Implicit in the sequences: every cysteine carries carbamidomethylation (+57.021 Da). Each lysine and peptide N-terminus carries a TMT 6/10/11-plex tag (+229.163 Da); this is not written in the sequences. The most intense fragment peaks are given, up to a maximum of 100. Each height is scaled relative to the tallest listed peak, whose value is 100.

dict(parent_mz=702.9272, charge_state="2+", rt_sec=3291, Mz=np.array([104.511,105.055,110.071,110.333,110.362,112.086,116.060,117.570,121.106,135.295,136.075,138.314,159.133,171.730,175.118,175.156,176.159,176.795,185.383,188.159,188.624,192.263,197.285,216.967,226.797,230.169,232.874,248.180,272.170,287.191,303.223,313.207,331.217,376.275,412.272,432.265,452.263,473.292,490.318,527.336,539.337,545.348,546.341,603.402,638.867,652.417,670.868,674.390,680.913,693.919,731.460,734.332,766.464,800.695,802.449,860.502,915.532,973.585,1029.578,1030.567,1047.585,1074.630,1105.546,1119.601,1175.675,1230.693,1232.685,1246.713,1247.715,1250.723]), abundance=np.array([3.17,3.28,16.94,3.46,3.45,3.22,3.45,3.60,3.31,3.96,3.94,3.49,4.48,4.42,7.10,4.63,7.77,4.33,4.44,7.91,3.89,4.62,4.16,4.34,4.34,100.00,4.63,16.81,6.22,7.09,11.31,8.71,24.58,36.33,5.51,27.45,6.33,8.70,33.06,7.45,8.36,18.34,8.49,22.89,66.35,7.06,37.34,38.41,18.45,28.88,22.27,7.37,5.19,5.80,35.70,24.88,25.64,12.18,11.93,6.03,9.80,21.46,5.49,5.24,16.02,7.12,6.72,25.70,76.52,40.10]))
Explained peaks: 230.169 is whole tag | 303.223 is a1 | 331.217 is b1 | 376.275 is y1 | 432.265 is b2 | 473.292 is y2-NH3 | 490.318 is y2 | 527.336 is b3-H2O | 545.348 is b3 | 603.402 is y3 | 674.390 is b4 | 693.919 is precursor-H2O^2 | 731.460 is y4 | 802.449 is b5 | 860.502 is y5 | 915.532 is b6 | 973.585 is y6 | 1029.578 is b7 | 1074.630 is y7
Peptide call: TTLEQLNK, very high
Elemental formula: C56[13C]8H111N13[15N]2O19
Theoretical neutral mass: 1403.8390 Da
Matched intensity: 49%
Taxon: Felis catus
Observed mass: 1403.840 Da

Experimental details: Organism(s): Felis catus. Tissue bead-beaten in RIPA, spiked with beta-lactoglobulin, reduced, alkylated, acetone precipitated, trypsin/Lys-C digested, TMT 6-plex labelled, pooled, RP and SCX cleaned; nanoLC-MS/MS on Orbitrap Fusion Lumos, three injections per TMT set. Conditions of this sample: material: kidney cortex. The protease here was trypsin. Acquisition was done on Orbitrap Fusion Lumos.